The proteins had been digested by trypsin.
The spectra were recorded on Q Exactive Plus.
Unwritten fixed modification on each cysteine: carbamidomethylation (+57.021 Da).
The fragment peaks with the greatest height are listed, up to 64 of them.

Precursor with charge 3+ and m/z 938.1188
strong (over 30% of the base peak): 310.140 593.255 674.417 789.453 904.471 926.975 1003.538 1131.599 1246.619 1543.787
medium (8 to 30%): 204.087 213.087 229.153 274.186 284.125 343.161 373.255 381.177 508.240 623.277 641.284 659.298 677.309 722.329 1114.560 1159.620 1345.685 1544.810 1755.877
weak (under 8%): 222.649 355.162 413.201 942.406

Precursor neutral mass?
2811.335 Da; that is (m/z − 1.00728) times 3.

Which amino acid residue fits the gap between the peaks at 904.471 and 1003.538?
The residue mass of valine (V) is 99.068, which matches the gap of 99.067.

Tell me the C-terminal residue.
R = arginine.

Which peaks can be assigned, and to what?
y2 +VR 274.186 | y3 +V 373.255 | y6 +TSI 674.417 | y7 +D 789.453 | y8 +D 904.471 | y9 +V 1003.538 | y10 +Q 1131.599 | y11 +D 1246.619 | y12 +V 1345.685 | y14 +PT 1543.787 | y16 +PD 1755.877 | y17²⁺ +P 926.975 | b7 677.309 | y10-NH3 1114.560 | b7-H2O 659.298 | b10-H2O 942.406 | PD internal 213.087 | APD internal 284.125 | PPD internal 310.140 | VDQ internal 343.161 | APDA internal 355.162 | PDAP internal 381.177 | DPTV internal 413.201 | PPDPT internal 508.240 | PDAPPD internal 593.255

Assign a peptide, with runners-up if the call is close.
  STSQTTAPDAPPDPTVDQVDDTSIVVR	0.99

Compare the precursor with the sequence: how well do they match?
From the calculated m/z, 938.1210, an error of -2.3 ppm follows.

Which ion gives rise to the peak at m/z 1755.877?
The identity of the m/z 1755.877 peak is y16: the last 16 residues (PDPTVDQVDDTSIVVR), charge 1+.

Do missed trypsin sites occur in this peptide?
No.

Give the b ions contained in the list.
b7.